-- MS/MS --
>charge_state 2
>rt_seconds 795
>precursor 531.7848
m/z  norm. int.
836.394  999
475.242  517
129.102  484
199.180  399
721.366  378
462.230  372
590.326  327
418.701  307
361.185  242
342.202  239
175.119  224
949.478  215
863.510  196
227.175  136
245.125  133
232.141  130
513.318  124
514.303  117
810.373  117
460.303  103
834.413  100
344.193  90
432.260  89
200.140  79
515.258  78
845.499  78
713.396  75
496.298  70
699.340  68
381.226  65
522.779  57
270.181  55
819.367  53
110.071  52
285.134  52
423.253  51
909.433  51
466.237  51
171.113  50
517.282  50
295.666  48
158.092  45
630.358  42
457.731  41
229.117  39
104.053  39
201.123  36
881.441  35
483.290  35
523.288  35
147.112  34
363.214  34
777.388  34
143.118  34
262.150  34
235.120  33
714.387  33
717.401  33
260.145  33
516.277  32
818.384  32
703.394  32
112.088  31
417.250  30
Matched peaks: 175.119 y1 +R | 232.141 y2 +G | 361.185 y3 +E | 462.230 y4 +T | 590.326 y5 +K | 295.666 y5^2 | 721.366 y6 +M | 836.394 y7 +D | 418.701 y7^2 | 949.478 y8 +L | 475.242 y8^2 | 227.175 b2 +IL | 342.202 b3 +D | 158.092 y1-17 | 818.384 y7-18 | 819.367 y7-17 | 466.237 y8-18^2 | 199.180 a2 | 522.779 p-18^2 | 201.123 int(LD-28) | 229.117 int(LD) | 260.145 int(MK) | 104.053 immonium M | 112.088 immonium R-17
Plausible peptides: {"ILDMKTEGR": "99%"}
Mods: none; Theoretical neutral mass: 1061.5539 Da; Matched intensity: 62%; Protein's organism: Akkermansia muciniphila; Neutral mass: 1061.555 Da; Order taken from the database: none

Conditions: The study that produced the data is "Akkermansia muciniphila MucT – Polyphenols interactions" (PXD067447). Species of origin: Akkermansia muciniphila ATCC BAA-835. Sample conditions: strain: MucT (ATCC BAA-835); material: cells; medium: basal medium; treatment: vehicle control; time: 12 h. The enzyme used for digestion was trypsin. The mass spectrometer used was Orbitrap Exploris 480, with HCD as the fragmentation method.